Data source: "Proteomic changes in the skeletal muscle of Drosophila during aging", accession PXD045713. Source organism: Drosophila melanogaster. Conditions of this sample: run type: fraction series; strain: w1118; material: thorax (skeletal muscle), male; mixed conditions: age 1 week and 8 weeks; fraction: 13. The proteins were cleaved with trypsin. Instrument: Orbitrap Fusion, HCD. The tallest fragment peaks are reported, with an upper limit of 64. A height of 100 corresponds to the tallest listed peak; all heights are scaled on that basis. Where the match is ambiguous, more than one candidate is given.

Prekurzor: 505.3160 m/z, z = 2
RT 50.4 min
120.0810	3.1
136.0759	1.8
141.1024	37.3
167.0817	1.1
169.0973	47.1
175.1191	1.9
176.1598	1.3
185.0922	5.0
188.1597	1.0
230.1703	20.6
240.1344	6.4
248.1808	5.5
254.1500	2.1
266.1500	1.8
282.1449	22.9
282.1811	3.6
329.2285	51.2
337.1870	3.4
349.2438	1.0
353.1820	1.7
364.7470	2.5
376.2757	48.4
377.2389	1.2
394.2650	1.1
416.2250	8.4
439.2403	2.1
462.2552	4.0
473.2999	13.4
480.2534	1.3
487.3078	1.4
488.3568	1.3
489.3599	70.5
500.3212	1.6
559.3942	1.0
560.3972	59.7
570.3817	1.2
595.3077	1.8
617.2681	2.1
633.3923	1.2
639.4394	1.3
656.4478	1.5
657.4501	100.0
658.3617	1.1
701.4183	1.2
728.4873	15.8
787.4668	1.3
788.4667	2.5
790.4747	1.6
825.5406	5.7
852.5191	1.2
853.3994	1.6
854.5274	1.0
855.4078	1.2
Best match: (ac)-AAPAPALK(tmt) (99%)
PTMs: acetylation on the N-terminus and a TMT 6/10/11-plex tag on K8 | Monoisotopic mass: 1008.6171 Da | Mass error: +0.4 ppm | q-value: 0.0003 | Neutral mass: 1008.617 Da | Residues the ladder does not order: A1-A2
What each peak is:
- 141.1024: int. AP-CO
- 167.0817: b2-H2O
- 169.0973: int. AP
- 185.0922: b2
- 230.1703: tag ion
- 240.1344: int. APA
- 254.1500: a3
- 266.1500: int. PAP
- 282.1449: b3
- 282.1811: int. PAL
- 329.2285: y4 2+
- 337.1870: int. APAP
- 353.1820: b4
- 364.7470: y5 2+
- 376.2757: y1
- 489.3599: y2
- 560.3972: y3
- 639.4394: y4-H2O
- 657.4501: y4
- 728.4873: y5
- 825.5406: y6